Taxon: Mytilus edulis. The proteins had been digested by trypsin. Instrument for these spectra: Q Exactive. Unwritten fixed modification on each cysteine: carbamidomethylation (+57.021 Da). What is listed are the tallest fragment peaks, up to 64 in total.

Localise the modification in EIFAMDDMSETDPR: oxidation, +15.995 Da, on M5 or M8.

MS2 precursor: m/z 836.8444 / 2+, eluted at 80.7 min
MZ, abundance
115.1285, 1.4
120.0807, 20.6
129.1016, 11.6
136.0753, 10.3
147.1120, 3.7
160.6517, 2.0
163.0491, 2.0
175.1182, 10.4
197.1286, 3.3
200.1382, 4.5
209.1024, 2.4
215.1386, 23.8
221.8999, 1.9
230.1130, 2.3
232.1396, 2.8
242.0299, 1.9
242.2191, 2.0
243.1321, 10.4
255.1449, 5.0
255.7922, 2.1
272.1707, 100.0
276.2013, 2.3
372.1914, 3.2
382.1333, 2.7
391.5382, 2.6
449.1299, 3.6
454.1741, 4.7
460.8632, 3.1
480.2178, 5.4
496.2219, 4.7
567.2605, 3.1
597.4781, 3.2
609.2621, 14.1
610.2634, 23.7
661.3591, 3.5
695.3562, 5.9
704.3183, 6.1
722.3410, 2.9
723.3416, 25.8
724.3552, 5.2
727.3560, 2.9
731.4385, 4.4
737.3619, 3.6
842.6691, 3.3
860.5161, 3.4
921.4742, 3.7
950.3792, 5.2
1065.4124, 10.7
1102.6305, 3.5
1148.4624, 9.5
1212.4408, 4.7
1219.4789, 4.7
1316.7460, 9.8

The site is M5: EIFAM[Oxidation]DDMSETDPR. Placement on M5 fits y8 at 950.3792 and y9 at 1065.4124; placement on M8 does not.

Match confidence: very high, 99%
Labelled peaks: 120.08 (immonium F), 175.12 (y1), 215.14 (a2), 243.13 (b2), 255.14 (y2-NH3), 272.17 (y2), 372.19 (b3-H2O), 449.13 (int(AM[Oxidation]DD)), 704.32 (y6), 950.38 (y8), 1065.41 (y9), 1212.44 (y10), 1219.48 (y11-CH4SO)